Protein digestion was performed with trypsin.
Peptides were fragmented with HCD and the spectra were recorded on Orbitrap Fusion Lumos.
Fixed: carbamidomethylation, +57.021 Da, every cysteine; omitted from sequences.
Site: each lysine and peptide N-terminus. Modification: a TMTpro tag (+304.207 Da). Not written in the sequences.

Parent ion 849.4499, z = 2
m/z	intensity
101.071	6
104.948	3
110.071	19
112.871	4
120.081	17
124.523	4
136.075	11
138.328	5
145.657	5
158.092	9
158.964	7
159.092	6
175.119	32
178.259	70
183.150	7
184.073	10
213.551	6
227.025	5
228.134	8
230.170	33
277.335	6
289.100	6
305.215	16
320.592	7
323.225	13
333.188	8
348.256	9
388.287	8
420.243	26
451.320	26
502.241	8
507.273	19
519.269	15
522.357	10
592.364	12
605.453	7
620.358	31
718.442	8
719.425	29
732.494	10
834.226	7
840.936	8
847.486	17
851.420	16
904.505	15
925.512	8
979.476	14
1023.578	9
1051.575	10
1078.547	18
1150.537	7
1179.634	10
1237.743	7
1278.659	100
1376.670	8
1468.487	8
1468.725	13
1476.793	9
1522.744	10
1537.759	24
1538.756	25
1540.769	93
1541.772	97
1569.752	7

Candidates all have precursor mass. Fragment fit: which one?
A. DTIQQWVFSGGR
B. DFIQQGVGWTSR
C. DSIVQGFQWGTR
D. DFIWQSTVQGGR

Best fit: C
b and y ion matches: 3 for A, 3 for B, 15 for C and 3 for D.

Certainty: 99%
Matched peaks:
ion	m/z
y11	1278.659
y1	175.119
b3	620.358
b4	719.425
b1	420.243
b2	507.273
y9	1078.547
immonium F	120.081
b5	847.486
intact tag	305.215
y7	851.420
y4	519.269
b6	904.505
y8	979.476
a3	592.364
b7	1051.575
b8	1179.634
y1-NH3	158.092
a7	1023.578
p-NH3^2+	840.936
y4-NH3	502.241
y3	333.188
immonium Q	101.071
immonium W	159.092